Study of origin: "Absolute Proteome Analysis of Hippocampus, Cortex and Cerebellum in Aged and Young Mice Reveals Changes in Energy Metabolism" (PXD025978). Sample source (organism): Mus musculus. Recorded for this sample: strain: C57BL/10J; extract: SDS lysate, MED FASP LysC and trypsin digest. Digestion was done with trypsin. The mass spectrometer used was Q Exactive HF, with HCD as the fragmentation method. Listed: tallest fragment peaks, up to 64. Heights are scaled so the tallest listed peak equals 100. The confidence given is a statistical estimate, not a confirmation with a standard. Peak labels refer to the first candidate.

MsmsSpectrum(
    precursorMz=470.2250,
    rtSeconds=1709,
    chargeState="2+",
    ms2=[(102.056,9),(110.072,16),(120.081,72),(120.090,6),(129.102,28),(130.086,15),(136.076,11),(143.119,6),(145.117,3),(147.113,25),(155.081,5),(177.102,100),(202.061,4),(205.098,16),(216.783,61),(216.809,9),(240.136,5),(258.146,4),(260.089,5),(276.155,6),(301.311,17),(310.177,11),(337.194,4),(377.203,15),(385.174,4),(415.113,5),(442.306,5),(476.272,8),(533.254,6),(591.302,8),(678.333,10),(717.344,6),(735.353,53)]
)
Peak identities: immonium E (102.056) | immonium F (120.081) | y(1)-H2O (129.102) | y(1)-NH3 (130.086) | y(1) (147.113) | a(2) (177.102) | b(2) (205.098) | y(2)-H2O (258.146) | int. GSD (260.089) | y(2) (276.155) | y(3) (377.203) | y(4) (476.272) | y(5) (591.302) | y(6) (678.333) | y(7)-H2O (717.344) | y(7) (735.353)
Ranking: {"GFGSDVTEK": "99%"}
PTMs: none; Precursor error: +1.0 ppm; Share of listed intensity explained: 68%; Cleavages seen: 7 of 8; From protein: Ethanolamine kinase 1 (Etnk1, Q9D4V0); Position in protein: 293-301; Species: Mus musculus; Measured neutral mass: 938.435 Da; Stretches of unproven order: G1-F2